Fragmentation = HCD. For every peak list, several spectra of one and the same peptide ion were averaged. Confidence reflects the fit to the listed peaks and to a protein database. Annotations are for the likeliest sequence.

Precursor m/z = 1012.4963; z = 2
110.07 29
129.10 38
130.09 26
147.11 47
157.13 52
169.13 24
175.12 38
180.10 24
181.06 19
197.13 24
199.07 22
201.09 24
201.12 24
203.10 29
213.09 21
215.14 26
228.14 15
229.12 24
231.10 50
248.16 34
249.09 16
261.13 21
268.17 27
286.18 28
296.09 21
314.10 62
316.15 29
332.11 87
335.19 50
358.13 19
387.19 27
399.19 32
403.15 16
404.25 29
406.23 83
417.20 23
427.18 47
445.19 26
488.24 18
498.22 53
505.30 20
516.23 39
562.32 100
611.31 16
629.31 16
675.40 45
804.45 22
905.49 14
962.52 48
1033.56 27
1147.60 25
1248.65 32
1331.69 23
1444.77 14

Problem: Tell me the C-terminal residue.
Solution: Lysine (K)

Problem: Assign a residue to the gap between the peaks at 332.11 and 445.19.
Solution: They sit 113.08 apart, and that matches leucine or isoleucine (L/I) (residue mass 113.08).

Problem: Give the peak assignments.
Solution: 147.11 y1, 248.16 y2, 335.19 y3, 406.23 y4, 505.30 y5, 562.32 y6, 675.40 y7, 804.45 y8, 905.49 y9, 962.52 y10, 1033.56 y11, 1147.60 y12, 1248.65 y13, 332.11 b3, 445.19 b4, 516.23 b5, 629.31 b6, 129.10 y1-H2O, 130.09 y1-NH3, 1331.69 y14-CH4SO, 1444.77 y15-CH4SO, 199.07 b2-H2O, 314.10 b3-H2O, 427.18 b4-H2O, 498.22 b5-H2O, 611.31 b6-H2O, 417.20 a4, 488.24 a5, 201.12 DL-CO internal, 203.10 TE-CO internal, 213.09 TE-H2O internal, 228.14 GVA internal, 229.12 DL internal, 231.10 TE internal, 249.09 M(+15.99)T internal, 261.13 LM(+15.99) internal, 316.15 SDL internal, 387.19 SDLA internal

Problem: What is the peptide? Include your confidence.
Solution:
1) ESDLALM(+15.99)TNAGTEIGVASTK | very strong, 99%

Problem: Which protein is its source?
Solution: Glutamine--fructose-6-phosphate aminotransferase [isomerizing] (glmS, P17169), residues 385 to 404.